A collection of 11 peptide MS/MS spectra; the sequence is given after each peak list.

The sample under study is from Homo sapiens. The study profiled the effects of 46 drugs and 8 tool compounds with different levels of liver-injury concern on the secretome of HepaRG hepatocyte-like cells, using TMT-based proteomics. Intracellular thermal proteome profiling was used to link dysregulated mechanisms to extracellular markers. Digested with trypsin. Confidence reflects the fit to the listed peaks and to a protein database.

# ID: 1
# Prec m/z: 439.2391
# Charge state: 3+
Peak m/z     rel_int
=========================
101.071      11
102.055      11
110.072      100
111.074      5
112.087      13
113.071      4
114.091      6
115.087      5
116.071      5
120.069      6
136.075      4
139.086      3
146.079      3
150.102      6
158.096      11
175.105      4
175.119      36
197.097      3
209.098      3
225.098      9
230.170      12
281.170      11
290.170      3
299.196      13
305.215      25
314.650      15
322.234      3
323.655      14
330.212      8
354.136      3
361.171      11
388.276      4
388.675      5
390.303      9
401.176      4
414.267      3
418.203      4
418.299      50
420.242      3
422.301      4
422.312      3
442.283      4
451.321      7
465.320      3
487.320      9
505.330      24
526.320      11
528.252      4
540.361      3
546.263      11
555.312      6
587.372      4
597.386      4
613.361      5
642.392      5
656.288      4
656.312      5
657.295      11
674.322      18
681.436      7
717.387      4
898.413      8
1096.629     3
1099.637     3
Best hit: (+304.21)-ISHQQNER - high, 99%
Chemical formula: C48[13C]7H91N17[15N]2O18
Precursor mass error: -0.8 ppm
From protein: ATP-dependent RNA helicase DHX29 (DHX29, Q7Z478)
Position in protein: 319-326
Peak identities:
m/z 101.071: immonium Q
m/z 102.055: immonium E
m/z 110.072: immonium H
m/z 111.074: immonium H 13C
m/z 112.087: immonium R-17
m/z 175.119: y1
m/z 225.098: int. SH
m/z 305.215: cleaved tag
m/z 390.303: a1
m/z 401.176: y3-17
m/z 418.203: y3
m/z 418.299: b1
m/z 487.320: b2-18
m/z 505.330: b2
m/z 528.252: y4-18
m/z 546.263: y4
m/z 642.392: b3
m/z 656.312: y5-18
m/z 657.295: y5-17
m/z 674.322: y5
m/z 898.413: y7

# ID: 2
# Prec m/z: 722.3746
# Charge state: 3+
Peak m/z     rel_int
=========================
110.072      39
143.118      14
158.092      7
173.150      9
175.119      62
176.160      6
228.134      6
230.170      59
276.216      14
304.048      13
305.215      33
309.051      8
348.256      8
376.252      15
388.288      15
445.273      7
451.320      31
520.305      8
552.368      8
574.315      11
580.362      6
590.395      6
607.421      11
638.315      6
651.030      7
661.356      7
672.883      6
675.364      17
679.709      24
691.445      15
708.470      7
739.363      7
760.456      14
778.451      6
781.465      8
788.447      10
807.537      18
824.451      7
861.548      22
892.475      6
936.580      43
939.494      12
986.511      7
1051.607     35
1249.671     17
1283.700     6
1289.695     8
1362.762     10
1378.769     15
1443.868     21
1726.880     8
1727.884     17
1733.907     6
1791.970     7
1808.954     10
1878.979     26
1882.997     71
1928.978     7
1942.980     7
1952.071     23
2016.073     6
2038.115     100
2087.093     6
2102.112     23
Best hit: (+304.21)-GM(+15.99)ETIM(+15.99)DDEVTK(+304.21)R - high, 99%
Chemical formula: C77[13C]14H155N19[15N]4O32S2
Precursor mass error: +0.9 ppm
From protein: Glycerol-3-phosphate acyltransferase 4 (GPAT4, Q86UL3)
Position in protein: 122-134
Peak identities:
m/z 158.092: y1-17
m/z 175.119: y1
m/z 305.215: cleaved tag
m/z 445.273: b2-64
m/z 574.315: b3-64
m/z 590.395: y2-17
m/z 607.421: y2
m/z 638.315: b3
m/z 675.364: b4-64
m/z 691.445: y3-17
m/z 708.470: y3
m/z 739.363: b4
m/z 788.447: b5-64
m/z 807.537: y4
m/z 936.580: y5
m/z 1051.607: y6
m/z 1249.671: y8-64
m/z 1362.762: y9-64

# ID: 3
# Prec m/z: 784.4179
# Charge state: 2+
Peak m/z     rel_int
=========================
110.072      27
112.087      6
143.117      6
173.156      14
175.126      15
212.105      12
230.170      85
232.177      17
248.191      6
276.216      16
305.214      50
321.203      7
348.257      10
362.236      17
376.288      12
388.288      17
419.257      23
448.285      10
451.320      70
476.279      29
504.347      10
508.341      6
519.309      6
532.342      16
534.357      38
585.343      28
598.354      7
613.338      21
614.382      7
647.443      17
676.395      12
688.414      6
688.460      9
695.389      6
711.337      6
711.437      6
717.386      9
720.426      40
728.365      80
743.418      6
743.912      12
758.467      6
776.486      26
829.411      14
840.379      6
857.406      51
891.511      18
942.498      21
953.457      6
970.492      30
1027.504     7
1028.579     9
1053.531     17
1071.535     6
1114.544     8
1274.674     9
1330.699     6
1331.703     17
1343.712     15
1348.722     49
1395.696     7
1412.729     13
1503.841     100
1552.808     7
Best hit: (+304.21)-GNHDELM(+15.99)K(+304.21) - fairly high, 90%
Chemical formula: C54[13C]14H112N14[15N]4O21S
Precursor mass error: -6.9 ppm
From protein: ATP-dependent translocase ABCB1 (ABCB1, P08183)
Position in protein: 610-617
Peak identities:
m/z 110.072: immonium H
m/z 305.214: cleaved tag
m/z 362.236: b1
m/z 448.285: a2
m/z 451.320: y1
m/z 476.279: b2
m/z 534.357: y2-64
m/z 585.343: a3
m/z 598.354: y2
m/z 613.338: b3
m/z 647.443: y3-64
m/z 711.337: b4-17
m/z 711.437: y3
m/z 728.365: b4
m/z 776.486: y4-64
m/z 829.411: a5
m/z 840.379: b5-17
m/z 857.406: b5
m/z 891.511: y5-64
m/z 942.498: a6
m/z 953.457: b6-17
m/z 970.492: b6
m/z 1053.531: b7-64

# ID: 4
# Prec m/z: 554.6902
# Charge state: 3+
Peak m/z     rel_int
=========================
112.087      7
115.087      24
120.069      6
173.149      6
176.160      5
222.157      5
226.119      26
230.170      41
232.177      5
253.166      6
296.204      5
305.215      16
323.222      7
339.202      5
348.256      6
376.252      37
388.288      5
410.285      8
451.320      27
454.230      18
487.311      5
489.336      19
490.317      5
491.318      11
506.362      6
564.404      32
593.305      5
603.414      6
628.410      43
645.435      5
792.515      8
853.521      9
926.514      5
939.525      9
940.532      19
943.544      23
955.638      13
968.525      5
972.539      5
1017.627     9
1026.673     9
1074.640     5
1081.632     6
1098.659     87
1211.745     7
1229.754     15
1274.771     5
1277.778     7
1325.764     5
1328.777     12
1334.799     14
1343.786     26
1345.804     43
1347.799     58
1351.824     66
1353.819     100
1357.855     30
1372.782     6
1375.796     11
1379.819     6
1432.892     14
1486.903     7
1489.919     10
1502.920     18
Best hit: (+304.21)-AIRPQIDLK(+304.21) - high, 99%
Chemical formula: C63[13C]14H134N16[15N]4O19
Precursor mass error: +0.2 ppm
From protein: DNA-dependent protein kinase catalytic subunit (PRKDC, P78527)
Position in protein: 255-263
Peak identities:
m/z 112.087: immonium R-17
m/z 305.215: cleaved tag
m/z 323.222: b3^2
m/z 339.202: int. PQI
m/z 348.256: a1
m/z 376.252: b1
m/z 451.320: y1
m/z 454.230: int. PQID
m/z 489.336: b2
m/z 564.404: y2
m/z 628.410: b3-17
m/z 645.435: b3
m/z 792.515: y4
m/z 853.521: b5-17
m/z 1017.627: y6
m/z 1081.632: b7-17
m/z 1098.659: b7
m/z 1211.745: b8

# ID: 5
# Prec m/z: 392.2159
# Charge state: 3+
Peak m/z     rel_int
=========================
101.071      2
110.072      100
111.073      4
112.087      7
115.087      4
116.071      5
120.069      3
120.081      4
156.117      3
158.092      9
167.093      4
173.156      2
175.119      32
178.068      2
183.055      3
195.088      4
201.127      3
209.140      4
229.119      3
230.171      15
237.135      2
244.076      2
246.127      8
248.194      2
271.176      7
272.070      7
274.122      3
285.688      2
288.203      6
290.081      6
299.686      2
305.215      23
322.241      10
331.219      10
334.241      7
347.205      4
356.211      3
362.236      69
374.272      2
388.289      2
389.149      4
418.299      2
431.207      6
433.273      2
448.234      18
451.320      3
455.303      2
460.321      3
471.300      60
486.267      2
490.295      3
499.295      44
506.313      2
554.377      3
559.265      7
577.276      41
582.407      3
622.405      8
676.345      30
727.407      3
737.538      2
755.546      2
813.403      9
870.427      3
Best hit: (+304.21)-GHVEC(+57.02)LR - high, 99%
Chemical formula: C43[13C]7H84N14[15N]2O14S
Precursor mass error: +0.8 ppm
From protein: Ankycorbin (RAI14, Q9P0K7)
Position in protein: 64-70
Peak identities:
m/z 110.072: immonium H
m/z 112.087: immonium R-17
m/z 158.092: y1-17
m/z 175.119: y1
m/z 209.140: int. HV-28
m/z 229.119: int. VE
m/z 237.135: int. HV
m/z 246.127: int. C(+57.02)L-28
m/z 271.176: y2-17
m/z 272.070: int. EC(+57.02)-18
m/z 274.122: int. C(+57.02)L
m/z 288.203: y2
m/z 290.081: int. EC(+57.02)
m/z 299.686: b3^2
m/z 305.215: cleaved tag
m/z 334.241: a1
m/z 362.236: b1
m/z 389.149: int. VEC(+57.02)
m/z 431.207: y3-17
m/z 448.234: y3
m/z 471.300: a2
m/z 499.295: b2
m/z 559.265: y4-18
m/z 577.276: y4
m/z 676.345: y5
m/z 727.407: b4
m/z 813.403: y6

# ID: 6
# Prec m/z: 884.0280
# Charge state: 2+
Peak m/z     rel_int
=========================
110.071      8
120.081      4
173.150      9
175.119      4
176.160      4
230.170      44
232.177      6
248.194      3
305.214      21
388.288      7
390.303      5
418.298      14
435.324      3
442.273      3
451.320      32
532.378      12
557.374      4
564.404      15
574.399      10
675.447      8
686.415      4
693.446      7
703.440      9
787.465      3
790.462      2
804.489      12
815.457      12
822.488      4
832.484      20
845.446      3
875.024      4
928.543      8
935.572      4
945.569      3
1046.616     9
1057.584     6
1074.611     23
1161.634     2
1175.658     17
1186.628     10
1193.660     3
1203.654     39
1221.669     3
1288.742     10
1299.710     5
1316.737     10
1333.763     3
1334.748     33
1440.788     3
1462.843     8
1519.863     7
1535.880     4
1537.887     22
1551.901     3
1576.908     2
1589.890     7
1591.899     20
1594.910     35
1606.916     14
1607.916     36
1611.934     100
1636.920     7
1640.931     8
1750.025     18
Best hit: (+304.21)-LREEIEELK(+304.21) - high, 99%
Chemical formula: C66[13C]14H137N15[15N]4O24
Precursor mass error: -1.2 ppm
From protein: General vesicular transport factor p115 (USO1, O60763)
Position in protein: 735-743
Peak identities:
m/z 305.214: cleaved tag
m/z 390.303: a1
m/z 418.298: b1
m/z 451.320: y1
m/z 557.374: b2-17
m/z 564.404: y2
m/z 574.399: b2
m/z 675.447: a3
m/z 686.415: b3-17
m/z 693.446: y3
m/z 703.440: b3
m/z 804.489: a4
m/z 815.457: b4-17
m/z 822.488: y4
m/z 832.484: b4
m/z 875.024: p-18^2
m/z 928.543: b5-17
m/z 935.572: y5
m/z 945.569: b5
m/z 1046.616: a6
m/z 1057.584: b6-17
m/z 1074.611: b6
m/z 1175.658: y7-18
m/z 1186.628: b7-17
m/z 1193.660: y7
m/z 1203.654: b7
m/z 1288.742: a8
m/z 1299.710: b8-17
m/z 1316.737: b8

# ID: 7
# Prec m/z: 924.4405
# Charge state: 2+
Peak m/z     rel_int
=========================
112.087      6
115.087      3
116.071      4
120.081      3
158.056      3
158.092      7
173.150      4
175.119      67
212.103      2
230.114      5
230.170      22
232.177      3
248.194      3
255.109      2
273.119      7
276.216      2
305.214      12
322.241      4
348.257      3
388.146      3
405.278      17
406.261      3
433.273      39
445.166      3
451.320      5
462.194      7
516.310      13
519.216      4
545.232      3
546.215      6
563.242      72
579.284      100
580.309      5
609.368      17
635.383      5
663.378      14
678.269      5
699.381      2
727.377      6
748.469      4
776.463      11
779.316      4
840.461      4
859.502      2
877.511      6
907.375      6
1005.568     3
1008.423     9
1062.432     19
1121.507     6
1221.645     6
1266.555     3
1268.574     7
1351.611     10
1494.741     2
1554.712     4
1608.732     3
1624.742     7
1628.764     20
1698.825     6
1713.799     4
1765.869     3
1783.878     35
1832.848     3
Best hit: (+304.21)-QM(+15.99)FLTQTDTGDDR - high, 99%
Chemical formula: C70[13C]7H123N19[15N]2O29S
Precursor mass error: -1.5 ppm
From protein: DNA-dependent protein kinase catalytic subunit (PRKDC, P78527)
Position in protein: 394-406
Peak identities:
m/z 112.087: immonium R-17
m/z 120.081: immonium F
m/z 158.092: y1-17
m/z 175.119: y1
m/z 212.103: int. TQ-18
m/z 230.114: int. TQ
m/z 273.119: y2-17
m/z 305.214: cleaved tag
m/z 388.146: y3-17
m/z 405.278: a1
m/z 433.273: b1
m/z 445.166: y4-17
m/z 462.194: y4
m/z 516.310: b2-64
m/z 545.232: y5-18
m/z 546.215: y5-17
m/z 563.242: y5
m/z 580.309: b2
m/z 663.378: b3-64
m/z 678.269: y6
m/z 699.381: a3
m/z 727.377: b3
m/z 776.463: b4-64
m/z 779.316: y7
m/z 840.461: b4
m/z 877.511: b5-64
m/z 907.375: y8
m/z 1005.568: b6-64
m/z 1008.423: y9
m/z 1121.507: y10
m/z 1221.645: b8-64
m/z 1268.574: y11
m/z 1351.611: y12-64
m/z 1494.741: b11-64

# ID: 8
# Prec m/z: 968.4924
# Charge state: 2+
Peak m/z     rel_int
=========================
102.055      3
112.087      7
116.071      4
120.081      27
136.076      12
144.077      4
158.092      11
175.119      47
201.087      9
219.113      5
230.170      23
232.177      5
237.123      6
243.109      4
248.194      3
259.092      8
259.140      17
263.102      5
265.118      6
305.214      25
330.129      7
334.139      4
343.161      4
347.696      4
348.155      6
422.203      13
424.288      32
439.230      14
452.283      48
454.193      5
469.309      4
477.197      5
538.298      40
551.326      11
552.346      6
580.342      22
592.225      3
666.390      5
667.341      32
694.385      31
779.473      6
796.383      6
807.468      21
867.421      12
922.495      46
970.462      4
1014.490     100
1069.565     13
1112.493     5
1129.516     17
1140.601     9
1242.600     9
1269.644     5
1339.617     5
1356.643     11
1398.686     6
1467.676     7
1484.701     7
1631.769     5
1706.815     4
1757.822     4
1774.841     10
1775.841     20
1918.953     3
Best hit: (+304.21)-FQNIDFAEEVYTR - high, 99%
Chemical formula: C82[13C]7H131N19[15N]2O27
Precursor mass error: +0.2 ppm
From protein: Guanine deaminase (GDA, Q9Y2T3)
Position in protein: 114-126
Peak identities:
m/z 102.055: immonium E
m/z 112.087: immonium R-17
m/z 120.081: immonium F
m/z 136.076: immonium Y
m/z 158.092: y1-17
m/z 175.119: y1
m/z 201.087: int. AE
m/z 219.113: int. FA
m/z 237.123: int. YT-28
m/z 243.109: int. QN
m/z 259.092: int. EE
m/z 259.140: y2-17
m/z 263.102: int. DF
m/z 265.118: int. YT
m/z 305.214: cleaved tag
m/z 330.129: int. AEE
m/z 334.139: int. DFA
m/z 343.161: int. NID
m/z 348.155: int. FAE
m/z 422.203: y3-17
m/z 424.288: a1
m/z 439.230: y3
m/z 452.283: b1
m/z 477.197: int. FAEE
m/z 538.298: y4
m/z 552.346: a2
m/z 580.342: b2
m/z 666.390: a3
m/z 667.341: y5
m/z 694.385: b3
m/z 779.473: a4
m/z 796.383: y6
m/z 807.468: b4
m/z 867.421: y7
m/z 922.495: b5
m/z 1014.490: y8
m/z 1069.565: b6
m/z 1112.493: y9-17
m/z 1129.516: y9
m/z 1140.601: b7
m/z 1242.600: y10
m/z 1269.644: b8
m/z 1339.617: y11-17
m/z 1356.643: y11
m/z 1398.686: b9
m/z 1467.676: y12-17
m/z 1484.701: y12

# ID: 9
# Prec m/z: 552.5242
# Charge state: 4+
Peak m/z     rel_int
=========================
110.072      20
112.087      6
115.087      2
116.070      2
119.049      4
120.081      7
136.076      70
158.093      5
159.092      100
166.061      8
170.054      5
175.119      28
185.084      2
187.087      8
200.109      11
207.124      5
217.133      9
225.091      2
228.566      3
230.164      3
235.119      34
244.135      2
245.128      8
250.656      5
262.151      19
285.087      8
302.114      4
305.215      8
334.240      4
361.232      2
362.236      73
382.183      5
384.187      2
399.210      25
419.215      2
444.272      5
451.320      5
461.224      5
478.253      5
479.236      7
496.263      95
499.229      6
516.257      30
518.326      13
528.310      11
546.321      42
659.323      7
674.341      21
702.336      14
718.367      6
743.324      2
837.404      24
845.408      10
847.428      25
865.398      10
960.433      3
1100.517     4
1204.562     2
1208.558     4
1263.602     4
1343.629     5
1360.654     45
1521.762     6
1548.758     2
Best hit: (+304.21)-GPSWDPFRDWYPHSR - high, 99%
Chemical formula: C97[13C]7H140N26[15N]2O26
Precursor mass error: +0.4 ppm
From protein: Heat shock protein beta-1 (HSPB1, P04792)
Position in protein: 13-27
Peak identities:
m/z 110.072: immonium H
m/z 112.087: immonium R-17
m/z 120.081: immonium F
m/z 136.076: immonium Y
m/z 158.093: y1-17
m/z 159.092: immonium W
m/z 175.119: y1
m/z 200.109: y3^2
m/z 207.124: int. PH-28
m/z 235.119: int. PH
m/z 245.128: y2-17
m/z 262.151: y2
m/z 302.114: int. WD
m/z 305.215: cleaved tag
m/z 334.240: a1
m/z 362.236: b1
m/z 382.183: y3-17
m/z 399.210: y3
m/z 478.253: y4-18
m/z 479.236: y4-17
m/z 496.263: y4
m/z 516.257: int. DPFR
m/z 518.326: a3
m/z 528.310: b3-18
m/z 546.321: b3
m/z 659.323: y5
m/z 702.336: int. PFRDW
m/z 845.408: y6
m/z 847.428: b5
m/z 865.398: int. PFRDWY
m/z 960.433: y7
m/z 1263.602: y9
m/z 1343.629: y10-17
m/z 1360.654: y10
m/z 1548.758: b10

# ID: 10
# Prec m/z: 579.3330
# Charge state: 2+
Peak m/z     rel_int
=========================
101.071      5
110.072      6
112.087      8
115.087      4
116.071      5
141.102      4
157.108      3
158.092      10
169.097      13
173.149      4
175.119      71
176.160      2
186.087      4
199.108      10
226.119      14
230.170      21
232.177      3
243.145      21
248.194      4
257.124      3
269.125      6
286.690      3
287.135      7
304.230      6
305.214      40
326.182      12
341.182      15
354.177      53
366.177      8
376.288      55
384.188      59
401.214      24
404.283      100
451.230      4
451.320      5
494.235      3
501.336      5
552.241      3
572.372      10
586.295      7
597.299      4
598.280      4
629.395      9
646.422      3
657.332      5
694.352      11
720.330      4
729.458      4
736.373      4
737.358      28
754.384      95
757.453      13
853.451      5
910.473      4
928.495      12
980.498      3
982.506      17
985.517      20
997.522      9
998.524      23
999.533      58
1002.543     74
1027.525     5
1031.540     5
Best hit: (+304.21)-VPAGQPER - high, 99%
Chemical formula: C44[13C]7H85N13[15N]2O15
Precursor mass error: -0.9 ppm
From protein: Ubiquitin-like modifier-activating enzyme 7 (UBA7, P41226)
Position in protein: 919-926
Peak identities:
m/z 101.071: immonium Q
m/z 112.087: immonium R-17
m/z 141.102: int. PA-28
m/z 157.108: y1-18
m/z 158.092: y1-17
m/z 169.097: int. PA
m/z 175.119: y1
m/z 186.087: int. GQ
m/z 226.119: int. QP
m/z 257.124: int. AGQ
m/z 287.135: y2-17
m/z 305.214: cleaved tag
m/z 354.177: int. PAGQ
m/z 376.288: a1
m/z 384.188: y3-17
m/z 401.214: y3
m/z 404.283: b1
m/z 451.230: int. PAGQP
m/z 501.336: b2
m/z 572.372: b3
m/z 586.295: y5
m/z 629.395: b4
m/z 657.332: y6
m/z 729.458: a5
m/z 736.373: y7-18
m/z 737.358: y7-17
m/z 754.384: y7
m/z 757.453: b5

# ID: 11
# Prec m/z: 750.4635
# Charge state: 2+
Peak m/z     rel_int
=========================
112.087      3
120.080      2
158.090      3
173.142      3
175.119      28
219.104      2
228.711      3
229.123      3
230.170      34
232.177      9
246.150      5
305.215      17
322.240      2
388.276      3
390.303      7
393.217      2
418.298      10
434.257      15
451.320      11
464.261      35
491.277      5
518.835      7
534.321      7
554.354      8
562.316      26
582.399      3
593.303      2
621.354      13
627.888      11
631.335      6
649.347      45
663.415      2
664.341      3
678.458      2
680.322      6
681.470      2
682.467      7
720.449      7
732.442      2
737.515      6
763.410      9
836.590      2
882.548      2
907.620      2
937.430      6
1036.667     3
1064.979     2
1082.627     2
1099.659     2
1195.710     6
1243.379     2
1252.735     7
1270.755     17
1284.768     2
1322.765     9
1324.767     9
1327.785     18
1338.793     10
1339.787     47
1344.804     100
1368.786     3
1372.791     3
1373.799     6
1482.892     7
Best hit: (+304.21)-K(+304.21)VAEAFAR - high, 99%
Chemical formula: C56[13C]14H116N14[15N]4O17
Precursor mass error: +0.5 ppm
From protein: Glycerol-3-phosphate dehydrogenase [NAD(+)], cytoplasmic (GPD1, P21695)
Position in protein: 272-279
Peak identities:
m/z 112.087: immonium R-17
m/z 120.080: immonium F
m/z 158.090: y1-17
m/z 175.119: y1
m/z 305.215: cleaved tag
m/z 464.261: y4
m/z 518.835: b4^2
m/z 554.354: b5^2
m/z 593.303: y5
m/z 627.888: b6^2
m/z 663.415: b7^2
m/z 664.341: y6
m/z 737.515: b1
m/z 763.410: y7
m/z 836.590: b2
m/z 907.620: b3
m/z 1036.667: b4